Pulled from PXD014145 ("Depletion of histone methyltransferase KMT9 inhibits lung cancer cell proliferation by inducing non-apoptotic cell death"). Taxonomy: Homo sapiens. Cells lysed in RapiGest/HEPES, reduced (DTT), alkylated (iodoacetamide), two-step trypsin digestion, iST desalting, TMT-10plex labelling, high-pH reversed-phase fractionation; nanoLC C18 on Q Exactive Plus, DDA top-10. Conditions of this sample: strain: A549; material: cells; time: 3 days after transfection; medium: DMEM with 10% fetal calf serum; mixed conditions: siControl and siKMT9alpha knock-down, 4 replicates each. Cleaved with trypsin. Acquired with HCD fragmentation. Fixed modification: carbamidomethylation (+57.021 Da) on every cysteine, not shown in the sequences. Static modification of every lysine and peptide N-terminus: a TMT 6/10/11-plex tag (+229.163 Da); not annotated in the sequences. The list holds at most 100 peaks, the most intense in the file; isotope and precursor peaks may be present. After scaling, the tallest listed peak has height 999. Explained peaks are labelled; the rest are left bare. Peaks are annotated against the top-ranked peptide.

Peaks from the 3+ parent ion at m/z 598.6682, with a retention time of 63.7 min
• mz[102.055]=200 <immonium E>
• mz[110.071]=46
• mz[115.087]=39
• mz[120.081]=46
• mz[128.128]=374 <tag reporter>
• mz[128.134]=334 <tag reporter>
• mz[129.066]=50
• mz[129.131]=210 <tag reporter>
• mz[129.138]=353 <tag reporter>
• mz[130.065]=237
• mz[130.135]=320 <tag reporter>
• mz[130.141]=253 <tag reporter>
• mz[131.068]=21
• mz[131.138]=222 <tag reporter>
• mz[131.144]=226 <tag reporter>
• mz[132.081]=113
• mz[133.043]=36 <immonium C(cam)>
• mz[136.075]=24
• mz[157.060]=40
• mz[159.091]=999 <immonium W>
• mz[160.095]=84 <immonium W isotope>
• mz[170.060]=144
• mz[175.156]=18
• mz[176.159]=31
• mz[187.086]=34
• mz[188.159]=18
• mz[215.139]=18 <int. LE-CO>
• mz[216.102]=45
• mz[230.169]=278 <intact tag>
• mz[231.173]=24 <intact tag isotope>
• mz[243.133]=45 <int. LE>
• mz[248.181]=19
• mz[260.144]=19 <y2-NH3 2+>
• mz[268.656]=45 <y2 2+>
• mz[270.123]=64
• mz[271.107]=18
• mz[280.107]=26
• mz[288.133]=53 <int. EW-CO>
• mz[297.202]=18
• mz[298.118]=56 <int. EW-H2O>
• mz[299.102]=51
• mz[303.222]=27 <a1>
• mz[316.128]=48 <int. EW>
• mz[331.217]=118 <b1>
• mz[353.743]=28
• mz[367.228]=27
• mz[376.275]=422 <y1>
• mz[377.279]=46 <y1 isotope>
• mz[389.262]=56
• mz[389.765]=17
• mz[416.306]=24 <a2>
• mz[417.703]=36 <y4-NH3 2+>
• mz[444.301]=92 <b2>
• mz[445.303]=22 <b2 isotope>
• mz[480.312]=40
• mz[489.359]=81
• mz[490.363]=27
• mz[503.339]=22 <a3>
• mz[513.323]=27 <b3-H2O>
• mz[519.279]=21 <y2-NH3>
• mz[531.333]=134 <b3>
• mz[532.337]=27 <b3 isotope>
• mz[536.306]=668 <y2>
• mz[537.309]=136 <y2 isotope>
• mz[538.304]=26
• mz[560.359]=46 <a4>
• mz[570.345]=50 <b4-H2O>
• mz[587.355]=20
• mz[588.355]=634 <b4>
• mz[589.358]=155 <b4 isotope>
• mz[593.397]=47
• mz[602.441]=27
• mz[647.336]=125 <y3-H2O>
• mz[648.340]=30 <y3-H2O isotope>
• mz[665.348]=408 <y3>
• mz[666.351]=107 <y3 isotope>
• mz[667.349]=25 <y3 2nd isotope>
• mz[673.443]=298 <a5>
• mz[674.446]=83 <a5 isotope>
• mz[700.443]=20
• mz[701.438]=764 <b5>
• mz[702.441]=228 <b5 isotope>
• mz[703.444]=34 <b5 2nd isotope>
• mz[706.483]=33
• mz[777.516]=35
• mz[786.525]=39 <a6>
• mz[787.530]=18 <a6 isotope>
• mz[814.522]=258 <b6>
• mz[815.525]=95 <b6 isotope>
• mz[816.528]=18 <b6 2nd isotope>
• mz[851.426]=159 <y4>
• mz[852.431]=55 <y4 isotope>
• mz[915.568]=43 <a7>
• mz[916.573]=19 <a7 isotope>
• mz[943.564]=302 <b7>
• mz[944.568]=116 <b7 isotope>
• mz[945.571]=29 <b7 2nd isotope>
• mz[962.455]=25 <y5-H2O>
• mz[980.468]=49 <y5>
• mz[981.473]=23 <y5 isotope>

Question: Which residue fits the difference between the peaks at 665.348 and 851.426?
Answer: The spacing of 186.078 matches tryptophan (W), whose residue mass is 186.079.

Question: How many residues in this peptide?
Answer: 11 residues in total.

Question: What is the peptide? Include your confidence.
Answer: TLSGLLEWECK (secure)
Probable co-eluting peptide: HILLAVANDEELNQLLK, 4+, precursor 598.61. Ions: 480.312: b2; 489.359: y2; 593.397: b3; 602.441: y3; 706.483: b4; 777.516: b5